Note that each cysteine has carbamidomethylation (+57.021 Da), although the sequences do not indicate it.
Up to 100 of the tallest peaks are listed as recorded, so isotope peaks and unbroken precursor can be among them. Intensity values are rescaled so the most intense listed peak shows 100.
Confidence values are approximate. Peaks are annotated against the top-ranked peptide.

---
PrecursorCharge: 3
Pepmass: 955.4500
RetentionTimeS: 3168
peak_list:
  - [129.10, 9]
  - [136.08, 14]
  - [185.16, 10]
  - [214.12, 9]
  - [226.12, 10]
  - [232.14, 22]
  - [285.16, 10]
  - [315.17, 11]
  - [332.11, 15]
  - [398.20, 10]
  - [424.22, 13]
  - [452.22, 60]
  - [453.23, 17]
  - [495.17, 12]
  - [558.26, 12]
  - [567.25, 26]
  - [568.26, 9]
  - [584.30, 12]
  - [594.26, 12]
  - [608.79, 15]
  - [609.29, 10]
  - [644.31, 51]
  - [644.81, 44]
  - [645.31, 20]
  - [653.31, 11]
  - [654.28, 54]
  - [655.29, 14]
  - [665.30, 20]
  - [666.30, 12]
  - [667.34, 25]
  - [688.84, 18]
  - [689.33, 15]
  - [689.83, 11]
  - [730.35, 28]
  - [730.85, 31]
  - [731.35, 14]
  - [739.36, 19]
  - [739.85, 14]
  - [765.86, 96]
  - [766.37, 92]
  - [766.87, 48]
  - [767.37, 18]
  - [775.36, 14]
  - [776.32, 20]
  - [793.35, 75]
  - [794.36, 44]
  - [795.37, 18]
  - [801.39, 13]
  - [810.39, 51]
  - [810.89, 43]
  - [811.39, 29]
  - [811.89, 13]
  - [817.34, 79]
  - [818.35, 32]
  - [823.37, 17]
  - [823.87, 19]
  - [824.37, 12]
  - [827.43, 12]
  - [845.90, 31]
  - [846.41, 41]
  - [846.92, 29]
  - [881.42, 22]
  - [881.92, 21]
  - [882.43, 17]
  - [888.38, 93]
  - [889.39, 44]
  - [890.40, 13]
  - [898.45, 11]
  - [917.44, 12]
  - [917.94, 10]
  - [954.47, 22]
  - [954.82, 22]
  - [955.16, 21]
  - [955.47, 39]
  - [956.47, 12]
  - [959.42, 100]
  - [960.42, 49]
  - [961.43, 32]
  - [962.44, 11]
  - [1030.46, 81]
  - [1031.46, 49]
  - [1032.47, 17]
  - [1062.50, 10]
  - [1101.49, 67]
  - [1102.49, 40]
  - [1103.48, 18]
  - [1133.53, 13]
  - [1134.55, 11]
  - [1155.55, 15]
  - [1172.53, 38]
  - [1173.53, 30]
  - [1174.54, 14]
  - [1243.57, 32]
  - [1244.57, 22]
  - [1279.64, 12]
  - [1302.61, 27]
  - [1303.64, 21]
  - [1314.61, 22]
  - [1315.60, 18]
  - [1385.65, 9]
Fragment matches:
| m/z | ion |
|---|---|
| 232.14 | y2 |
| 452.22 | y4 |
| 567.25 | y5 |
| 654.28 | y6 |
| 817.34 | y7 |
| 888.38 | y8 |
| 959.42 | y9 |
| 1030.46 | y10 |
| 1101.49 | y11 |
| 1172.53 | y12 |
| 1243.57 | y13 |
| 1314.61 | y14 |
| 1385.65 | y15 |
| 811.39 | y26^3 |
| 214.12 | int AAA |
| 285.16 | int AAAA |
| 315.17 | int ATAA |
| 398.20 | int QPAT |
| 136.08 | Imm-Y |
| 453.23 | y4 iso1 |
| 568.26 | y5 iso1 |
| 655.29 | y6 iso1 |
| 818.35 | y7 iso1 |
| 889.39 | y8 iso1 |
| 890.40 | y8 iso2 |
| 960.42 | y9 iso1 |
| 1031.46 | y10 iso1 |
| 1102.49 | y11 iso1 |
| 1103.48 | y11 iso2 |
| 1173.53 | y12 iso1 |
| 1244.57 | y13 iso1 |
| 1315.60 | y14 iso1 |
Hits: {"[+42.0106]-AYRYAQPATATAATAAAAAAAAYSDGYGR": "probable, 90%"}
Mods: acetylation on the N-terminus | Taxon: Homo sapiens | Precursor neutral mass: 2863.328 Da

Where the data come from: The sample was sourced from Homo sapiens. Fragmentation technique: HCD.